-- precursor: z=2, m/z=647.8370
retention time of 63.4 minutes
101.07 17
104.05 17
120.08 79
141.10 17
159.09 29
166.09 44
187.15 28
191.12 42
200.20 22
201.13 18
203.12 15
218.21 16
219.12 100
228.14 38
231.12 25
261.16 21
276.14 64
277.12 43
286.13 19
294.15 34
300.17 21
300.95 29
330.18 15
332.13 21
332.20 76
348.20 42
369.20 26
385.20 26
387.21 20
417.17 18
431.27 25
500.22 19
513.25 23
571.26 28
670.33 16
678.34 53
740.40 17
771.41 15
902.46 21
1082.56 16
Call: AFIVADPGMVQF
Estimated probability: 0.99
Modified residues: none
Precursor mass error: +12.9 ppm
Share of listed intensity explained: 66%
Cleavages seen: 8 of 11
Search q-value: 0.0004
Protein match: Aldehyde-alcohol dehydrogenase (adhE, A0AB35G039)
Organism: Leuconostoc gelidum
Matched peaks: y1 (166.09) | y2 (294.15) | y6 (678.34) | b2 (219.12) | b3 (332.20) | b4 (431.27) | b8 (771.41) | b9 (902.46) | y2-H2O (276.14) | y2-NH3 (277.12) | a2 (191.12) | int MV-CO (203.12) | int VQ (228.14) | int MV (231.12) | int FI (261.16) | int PGM (286.13) | int PGMV (385.20) | int PGMVQ (513.25) | imm(Q) (101.07) | imm(M) (104.05) | imm(F) (120.08)

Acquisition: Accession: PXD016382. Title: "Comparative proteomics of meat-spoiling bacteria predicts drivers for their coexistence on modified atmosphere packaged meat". Sample conditions: material: bacterial cells; medium: meat simulation medium; time: exponential growth phase. The sample was digested using trypsin. Acquisition: HCD on Q Exactive HF-X.